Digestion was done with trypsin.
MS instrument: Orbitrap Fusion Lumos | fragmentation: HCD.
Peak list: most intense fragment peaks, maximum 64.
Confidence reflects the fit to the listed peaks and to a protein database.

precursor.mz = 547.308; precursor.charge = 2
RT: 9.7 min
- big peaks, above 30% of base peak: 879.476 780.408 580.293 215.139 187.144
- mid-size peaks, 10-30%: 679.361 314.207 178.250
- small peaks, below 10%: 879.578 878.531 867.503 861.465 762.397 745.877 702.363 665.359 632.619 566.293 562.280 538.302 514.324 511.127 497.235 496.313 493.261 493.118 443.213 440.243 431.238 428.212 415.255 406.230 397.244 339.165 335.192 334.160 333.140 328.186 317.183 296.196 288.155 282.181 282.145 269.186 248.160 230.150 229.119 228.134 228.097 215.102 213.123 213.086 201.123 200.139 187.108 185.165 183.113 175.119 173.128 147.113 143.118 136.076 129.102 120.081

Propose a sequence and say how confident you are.
1) TLVTVSSASTK: 99%

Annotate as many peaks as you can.
187.144: a2
879.476: y9
780.408: y8
215.139: b2
580.293: y6
679.361: y7
314.207: b3
335.192: y3
201.123: internal VT
440.243: y9++
493.261: y5
415.255: b4
496.313: b5-H2O
173.128: internal VT-CO
538.302: prec-H2O++
397.244: b4-H2O
187.108: internal VS
406.230: y4
861.465: y9-H2O
248.160: y2
762.397: y8-H2O
183.113: internal VT-H2O
129.102: y1-H2O
431.238: y9-H2O++
147.113: y1
288.155: internal TVS
296.196: b3-H2O
514.324: b5
230.150: y2-H2O
333.140: internal SSAS
562.280: y6-H2O
317.183: y3-H2O

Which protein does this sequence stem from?
Immunoglobulin gamma-1 heavy chain (P0DOX5), residues 113 to 123.

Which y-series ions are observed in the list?
y1, y2, y3, y4, y5, y6, y7, y8 and y9.

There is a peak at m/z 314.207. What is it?
For m/z 314.207, the assignment is b3: the first 3 residues (TLV), charge 1+.